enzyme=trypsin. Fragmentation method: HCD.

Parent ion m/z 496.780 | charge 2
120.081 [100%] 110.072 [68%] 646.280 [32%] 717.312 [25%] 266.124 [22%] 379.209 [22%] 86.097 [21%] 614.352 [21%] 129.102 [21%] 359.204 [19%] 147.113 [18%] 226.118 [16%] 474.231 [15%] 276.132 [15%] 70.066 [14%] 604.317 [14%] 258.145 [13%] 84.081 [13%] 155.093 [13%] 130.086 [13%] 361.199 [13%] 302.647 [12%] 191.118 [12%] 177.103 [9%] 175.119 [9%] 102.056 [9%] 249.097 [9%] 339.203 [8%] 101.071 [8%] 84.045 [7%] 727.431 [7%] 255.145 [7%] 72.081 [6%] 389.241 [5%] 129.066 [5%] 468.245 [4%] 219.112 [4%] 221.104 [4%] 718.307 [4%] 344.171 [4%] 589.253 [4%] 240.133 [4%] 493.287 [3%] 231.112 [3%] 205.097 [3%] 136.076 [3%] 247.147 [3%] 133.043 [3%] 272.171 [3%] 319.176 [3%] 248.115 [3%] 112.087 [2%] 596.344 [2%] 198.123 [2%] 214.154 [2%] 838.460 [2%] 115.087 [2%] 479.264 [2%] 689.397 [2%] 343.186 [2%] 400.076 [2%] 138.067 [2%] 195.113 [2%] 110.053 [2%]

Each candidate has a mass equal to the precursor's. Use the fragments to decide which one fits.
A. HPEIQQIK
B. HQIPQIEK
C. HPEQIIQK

B
Matched b and y ions by option: 1 for A, 8 for B and 1 for C.

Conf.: 99%
Peaks accounted for:
m/z 70.066: imm. P
m/z 84.045: imm. E-H2O
m/z 84.081: imm. K-NH3
m/z 86.097: imm. L/I
m/z 101.071: imm. Q
m/z 102.056: imm. E
m/z 110.072: imm. H
m/z 129.102: y1-H2O
m/z 130.086: y1-NH3
m/z 147.113: y1
m/z 198.123: int(PQ-CO)
m/z 226.118: int(PQ)
m/z 248.115: b2-H2O
m/z 249.097: b2-NH3
m/z 258.145: y2-H2O
m/z 266.124: b2
m/z 339.203: int(QIP)
m/z 359.204: b6++
m/z 361.199: b3-H2O
m/z 379.209: b3
m/z 389.241: y3
m/z 468.245: int(PQIE)
m/z 596.344: y5-H2O
m/z 604.317: b5
m/z 614.352: y5
m/z 727.431: y6
m/z 838.460: y7-NH3
Probably co-isolated: AGFAGDDSPR, charge 2, m/z 496.73; its peaks: b2 129.066, y1 175.119, y2 272.171, b3 276.132, y4 474.231, y5 589.253, y6 646.280, y7 717.312